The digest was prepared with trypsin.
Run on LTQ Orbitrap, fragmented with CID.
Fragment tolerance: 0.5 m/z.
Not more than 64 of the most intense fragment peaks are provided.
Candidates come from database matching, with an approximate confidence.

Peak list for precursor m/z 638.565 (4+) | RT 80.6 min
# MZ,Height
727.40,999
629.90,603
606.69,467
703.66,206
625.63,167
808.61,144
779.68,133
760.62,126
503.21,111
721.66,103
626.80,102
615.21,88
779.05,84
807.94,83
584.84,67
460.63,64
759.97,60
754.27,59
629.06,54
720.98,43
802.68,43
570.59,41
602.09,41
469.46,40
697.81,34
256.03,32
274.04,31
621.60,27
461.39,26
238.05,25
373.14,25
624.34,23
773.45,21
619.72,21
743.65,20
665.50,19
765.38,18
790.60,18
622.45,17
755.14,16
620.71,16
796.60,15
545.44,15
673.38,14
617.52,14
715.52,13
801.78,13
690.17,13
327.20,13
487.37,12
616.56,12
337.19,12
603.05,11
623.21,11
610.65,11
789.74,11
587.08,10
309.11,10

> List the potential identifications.
[Acetyl]-SSGVANNEEDKKPTDQGGAHINLK (0.99)

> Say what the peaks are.
b3-H2O = 256.03, b3 = 274.04, b4 = 373.14, y14 3+ = 503.21, y5 = 624.34, y12 2+ = 625.63, y19 3+ = 703.66, y20 3+ = 727.40, y22 3+ = 779.05, b15 2+ = 807.94

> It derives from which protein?
Small ubiquitin- modifier 1 (KIW84_054888, A0A9D5AKP3, Pisum sativum), residues 2 to 25.

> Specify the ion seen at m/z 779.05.
m/z 779.05 is due to y22 3+, that is, the last 22 residues (GVANNEEDKKPTDQGGAHINLK), charge 3+.